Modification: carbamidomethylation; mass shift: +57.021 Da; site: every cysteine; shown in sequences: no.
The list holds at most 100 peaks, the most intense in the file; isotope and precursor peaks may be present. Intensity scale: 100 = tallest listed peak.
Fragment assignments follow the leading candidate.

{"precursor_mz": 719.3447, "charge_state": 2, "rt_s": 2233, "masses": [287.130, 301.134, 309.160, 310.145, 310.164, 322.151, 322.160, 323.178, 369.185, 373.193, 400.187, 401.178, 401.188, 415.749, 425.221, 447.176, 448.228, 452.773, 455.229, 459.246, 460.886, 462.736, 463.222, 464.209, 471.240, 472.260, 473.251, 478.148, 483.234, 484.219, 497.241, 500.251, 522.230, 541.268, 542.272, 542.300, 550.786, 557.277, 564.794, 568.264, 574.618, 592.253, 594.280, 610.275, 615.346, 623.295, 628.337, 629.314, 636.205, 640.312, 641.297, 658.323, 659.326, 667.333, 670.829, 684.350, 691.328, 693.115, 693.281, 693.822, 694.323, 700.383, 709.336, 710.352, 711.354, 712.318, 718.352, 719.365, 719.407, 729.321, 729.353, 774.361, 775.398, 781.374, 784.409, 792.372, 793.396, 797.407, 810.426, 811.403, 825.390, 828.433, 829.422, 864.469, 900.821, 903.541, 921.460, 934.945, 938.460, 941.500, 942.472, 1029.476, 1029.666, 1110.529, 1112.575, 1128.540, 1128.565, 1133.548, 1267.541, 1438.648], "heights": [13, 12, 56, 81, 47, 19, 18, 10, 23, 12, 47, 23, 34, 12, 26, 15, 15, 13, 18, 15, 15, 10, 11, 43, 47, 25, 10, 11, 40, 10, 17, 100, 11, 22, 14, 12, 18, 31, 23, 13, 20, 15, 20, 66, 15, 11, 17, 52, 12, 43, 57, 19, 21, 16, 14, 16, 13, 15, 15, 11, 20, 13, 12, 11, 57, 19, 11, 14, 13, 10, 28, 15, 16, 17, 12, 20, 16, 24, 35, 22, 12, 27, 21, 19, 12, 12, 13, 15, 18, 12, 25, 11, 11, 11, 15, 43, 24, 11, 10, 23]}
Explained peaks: 310.145 y2; 938.460 y8; 287.130 b3; 401.178 b4; 500.251 b5; 557.277 b6; 658.323 b7; 942.472 b10; 1128.540 b11; 1133.548 y10-H2O; 640.312 b7-H2O; 641.297 b7-NH3; 1110.529 b11-H2O; 710.352 precursor-H2O++; 471.240 internal NVAW
Hits:
  ASQNVGTNVAWYQ (0.99)
Formula: C63H92N18O21 | Precursor error: +4.5 ppm | Explained intensity: 24% | Bond coverage: 7 of 12 | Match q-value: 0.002 | Cleavage: one end was not made by the enzyme

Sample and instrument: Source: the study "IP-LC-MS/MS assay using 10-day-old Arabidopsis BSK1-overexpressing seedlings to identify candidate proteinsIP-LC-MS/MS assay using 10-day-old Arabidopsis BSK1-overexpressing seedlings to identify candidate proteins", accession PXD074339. Organism of origin: Arabidopsis thaliana. enzyme=trypsin. Spectra from timsTOF Pro, fragmentation method CID.